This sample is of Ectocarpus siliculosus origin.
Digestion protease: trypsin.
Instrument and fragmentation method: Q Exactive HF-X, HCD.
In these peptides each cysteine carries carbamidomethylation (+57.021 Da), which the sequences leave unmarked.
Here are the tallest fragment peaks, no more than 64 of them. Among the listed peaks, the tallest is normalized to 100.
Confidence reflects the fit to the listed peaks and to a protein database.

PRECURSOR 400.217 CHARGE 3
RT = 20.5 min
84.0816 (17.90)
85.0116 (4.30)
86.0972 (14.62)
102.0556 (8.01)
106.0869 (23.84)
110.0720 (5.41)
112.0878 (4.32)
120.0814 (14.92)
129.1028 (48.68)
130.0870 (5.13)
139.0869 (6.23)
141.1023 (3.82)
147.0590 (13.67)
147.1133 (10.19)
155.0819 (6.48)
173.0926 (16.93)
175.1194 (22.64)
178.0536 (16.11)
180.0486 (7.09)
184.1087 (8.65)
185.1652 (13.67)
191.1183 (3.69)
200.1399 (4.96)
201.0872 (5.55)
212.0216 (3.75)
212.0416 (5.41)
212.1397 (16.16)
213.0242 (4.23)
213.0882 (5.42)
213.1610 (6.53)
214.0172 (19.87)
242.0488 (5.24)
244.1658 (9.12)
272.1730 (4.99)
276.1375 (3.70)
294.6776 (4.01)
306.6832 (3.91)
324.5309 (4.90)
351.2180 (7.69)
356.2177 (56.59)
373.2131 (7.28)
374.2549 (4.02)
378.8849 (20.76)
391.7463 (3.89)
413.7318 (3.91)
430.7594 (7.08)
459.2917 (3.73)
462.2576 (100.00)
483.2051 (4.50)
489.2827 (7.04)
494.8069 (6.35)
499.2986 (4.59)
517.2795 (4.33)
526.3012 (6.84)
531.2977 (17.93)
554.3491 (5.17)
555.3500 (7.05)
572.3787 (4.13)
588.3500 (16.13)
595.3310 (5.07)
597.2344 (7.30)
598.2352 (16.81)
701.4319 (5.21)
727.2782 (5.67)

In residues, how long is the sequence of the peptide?
10 residues long.

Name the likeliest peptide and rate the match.
M[Oxidation]KPDVPRSPR (very strong)

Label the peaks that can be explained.
| m/z | ion |
|---|---|
| 84.0816 | imm. K-17 |
| 112.0878 | imm. R-17 |
| 175.1194 | y1 |
| 212.1397 | b2-64 |
| 272.1730 | y2 |
| 276.1375 | b2 |
| 306.6832 | y5^2 |
| 356.2177 | y6^2 |
| 378.8849 | prec-64^3 |
| 413.7318 | y7^2 |
| 462.2576 | y8^2 |
| 526.3012 | y9^2 |
| 595.3310 | y5-17 |

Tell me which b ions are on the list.
b2.

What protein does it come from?
Uncharacterized protein (Esi_0176_0063, D8LGT3), residues 189 to 198.